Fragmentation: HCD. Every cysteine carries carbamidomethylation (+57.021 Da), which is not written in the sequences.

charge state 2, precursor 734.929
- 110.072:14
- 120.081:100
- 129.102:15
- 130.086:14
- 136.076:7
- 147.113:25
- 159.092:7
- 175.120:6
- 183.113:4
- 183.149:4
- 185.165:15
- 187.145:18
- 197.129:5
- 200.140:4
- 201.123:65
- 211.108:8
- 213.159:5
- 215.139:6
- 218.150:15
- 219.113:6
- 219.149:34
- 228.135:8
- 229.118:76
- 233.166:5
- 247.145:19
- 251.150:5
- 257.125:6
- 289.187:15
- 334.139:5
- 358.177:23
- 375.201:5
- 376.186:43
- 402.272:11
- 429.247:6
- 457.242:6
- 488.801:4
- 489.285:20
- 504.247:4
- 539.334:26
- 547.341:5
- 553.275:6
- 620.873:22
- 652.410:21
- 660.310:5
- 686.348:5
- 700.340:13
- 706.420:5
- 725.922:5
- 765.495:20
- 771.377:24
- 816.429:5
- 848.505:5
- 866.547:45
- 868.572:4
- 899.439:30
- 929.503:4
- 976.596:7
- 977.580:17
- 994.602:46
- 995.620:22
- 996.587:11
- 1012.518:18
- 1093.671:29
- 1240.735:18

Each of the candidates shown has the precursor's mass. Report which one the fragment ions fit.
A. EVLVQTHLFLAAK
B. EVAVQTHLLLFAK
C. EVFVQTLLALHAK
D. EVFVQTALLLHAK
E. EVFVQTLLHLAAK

Option E. A count of matched b and y ions gives 7 for A, 5 for B, 13 for C, 11 for D and 15 for E.

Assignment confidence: 99%
Identified fragments: 110.072 immonium H | 120.081 immonium F | 129.102 y1-H2O | 130.086 y1-NH3 | 147.113 y1 | 187.145 internal-TL-CO | 197.129 internal-TL-H2O | 200.140 y2-H2O | 201.123 a2 | 211.108 b2-H2O | 215.139 internal-TL | 218.150 y2 | 219.149 internal-VF-CO | 228.135 internal-VQ | 229.118 b2 | 247.145 internal-VF | 251.150 internal-LH | 289.187 y3 | 358.177 b3-H2O | 375.201 internal-FVQ | 376.186 b3 | 402.272 y4 | 457.242 b4-H2O | 488.801 y9-H2O(2+) | 489.285 y9-NH3(2+) | 539.334 y5 | 547.341 y10(2+) | 620.873 y11(2+) | 652.410 y6 | 686.348 b6-H2O | 725.922 precursor-H2O(2+) | 765.495 y7 | 866.547 y8 | 976.596 y9-H2O | 977.580 y9-NH3 | 994.602 y9 | 1093.671 y10 | 1240.735 y11